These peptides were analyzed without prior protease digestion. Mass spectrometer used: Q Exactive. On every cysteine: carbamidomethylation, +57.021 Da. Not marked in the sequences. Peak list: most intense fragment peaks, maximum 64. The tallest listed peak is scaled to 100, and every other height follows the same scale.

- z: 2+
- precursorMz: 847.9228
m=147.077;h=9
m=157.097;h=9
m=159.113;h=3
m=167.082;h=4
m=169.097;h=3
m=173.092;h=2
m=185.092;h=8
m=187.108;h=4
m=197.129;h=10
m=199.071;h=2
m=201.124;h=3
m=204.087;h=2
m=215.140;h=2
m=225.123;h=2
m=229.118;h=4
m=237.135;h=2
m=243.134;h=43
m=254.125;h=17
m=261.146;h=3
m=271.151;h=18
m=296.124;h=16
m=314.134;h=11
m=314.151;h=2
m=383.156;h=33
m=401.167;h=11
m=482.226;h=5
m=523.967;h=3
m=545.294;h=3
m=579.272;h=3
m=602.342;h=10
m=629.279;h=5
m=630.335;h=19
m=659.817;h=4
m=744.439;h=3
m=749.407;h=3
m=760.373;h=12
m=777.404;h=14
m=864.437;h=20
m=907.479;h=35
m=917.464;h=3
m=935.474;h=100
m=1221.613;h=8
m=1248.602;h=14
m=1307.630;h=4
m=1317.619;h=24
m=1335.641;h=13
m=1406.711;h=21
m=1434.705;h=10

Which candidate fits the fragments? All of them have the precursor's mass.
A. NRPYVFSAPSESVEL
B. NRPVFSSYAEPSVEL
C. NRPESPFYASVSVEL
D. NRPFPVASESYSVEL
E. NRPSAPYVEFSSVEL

Pick A, NRPYVFSAPSESVEL.

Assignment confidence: 0.99
Peak identities:
m/z 261.146: y2
m/z 760.373: y7
m/z 271.151: b2
m/z 630.335: b5
m/z 777.404: b6
m/z 864.437: b7
m/z 935.474: b8
m/z 1248.602: b11
m/z 1335.641: b12
m/z 1434.705: b13
m/z 243.134: y2-H2O
m/z 254.125: b2-NH3
m/z 917.464: b8-H2O
m/z 1317.619: b12-H2O
m/z 602.342: a5
m/z 749.407: a6
m/z 907.479: a8
m/z 1406.711: a13
m/z 157.097: PS-CO internal
m/z 159.113: SV-CO internal
m/z 167.082: PS-H2O internal
m/z 169.097: AP internal
m/z 185.092: PS internal
m/z 187.108: SV internal
m/z 201.124: VE-CO internal
m/z 229.118: VE internal
m/z 296.124: PSE-H2O internal
m/z 314.134: PSE internal
m/z 401.167: PSES internal
m/z 629.279: PSESVE internal